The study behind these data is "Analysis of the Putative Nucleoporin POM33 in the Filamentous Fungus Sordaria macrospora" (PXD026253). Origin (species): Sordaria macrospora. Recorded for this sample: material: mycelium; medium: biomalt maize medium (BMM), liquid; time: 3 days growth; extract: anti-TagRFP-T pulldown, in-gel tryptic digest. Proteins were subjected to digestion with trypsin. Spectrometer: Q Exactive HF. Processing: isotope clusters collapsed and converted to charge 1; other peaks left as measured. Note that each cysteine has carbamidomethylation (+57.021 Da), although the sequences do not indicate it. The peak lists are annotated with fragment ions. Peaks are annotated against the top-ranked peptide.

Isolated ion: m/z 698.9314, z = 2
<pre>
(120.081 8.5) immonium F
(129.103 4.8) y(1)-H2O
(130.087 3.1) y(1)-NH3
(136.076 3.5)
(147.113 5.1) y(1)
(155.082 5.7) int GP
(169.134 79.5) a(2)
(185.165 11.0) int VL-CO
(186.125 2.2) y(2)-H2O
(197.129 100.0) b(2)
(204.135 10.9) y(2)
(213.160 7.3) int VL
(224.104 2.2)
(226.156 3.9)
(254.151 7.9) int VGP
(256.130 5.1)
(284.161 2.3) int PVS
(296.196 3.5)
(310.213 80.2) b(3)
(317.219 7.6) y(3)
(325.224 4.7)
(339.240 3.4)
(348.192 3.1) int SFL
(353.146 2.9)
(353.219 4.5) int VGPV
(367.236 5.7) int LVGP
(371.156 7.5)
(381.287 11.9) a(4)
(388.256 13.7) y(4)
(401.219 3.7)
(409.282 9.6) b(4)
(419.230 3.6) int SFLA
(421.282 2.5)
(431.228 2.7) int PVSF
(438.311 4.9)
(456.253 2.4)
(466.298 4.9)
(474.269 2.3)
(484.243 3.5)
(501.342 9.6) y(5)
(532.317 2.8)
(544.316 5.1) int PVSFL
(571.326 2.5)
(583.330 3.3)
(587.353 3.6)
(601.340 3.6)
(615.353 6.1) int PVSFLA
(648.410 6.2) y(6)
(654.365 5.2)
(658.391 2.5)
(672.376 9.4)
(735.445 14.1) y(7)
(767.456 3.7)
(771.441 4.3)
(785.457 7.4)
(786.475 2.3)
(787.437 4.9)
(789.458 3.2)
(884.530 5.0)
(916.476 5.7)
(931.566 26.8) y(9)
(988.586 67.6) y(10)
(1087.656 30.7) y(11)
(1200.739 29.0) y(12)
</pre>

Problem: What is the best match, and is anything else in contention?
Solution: PVLVGPVSFLALGK - almost certain, 99%

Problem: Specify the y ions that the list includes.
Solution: y1, y2, y3, y4, y5, y6, y7, y9, y10, y11 and y12.

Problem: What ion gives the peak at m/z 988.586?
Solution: The peak at m/z 988.586 is assigned to y(10), which represents the last 10 residues (GPVSFLALGK), charge 1+.

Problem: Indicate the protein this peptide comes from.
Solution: 5-methyltetrahydropteroyltriglutamate--homocysteine S-methyltransferase (SMACR_05345, A0A8S8ZWH3), residues 158 to 171.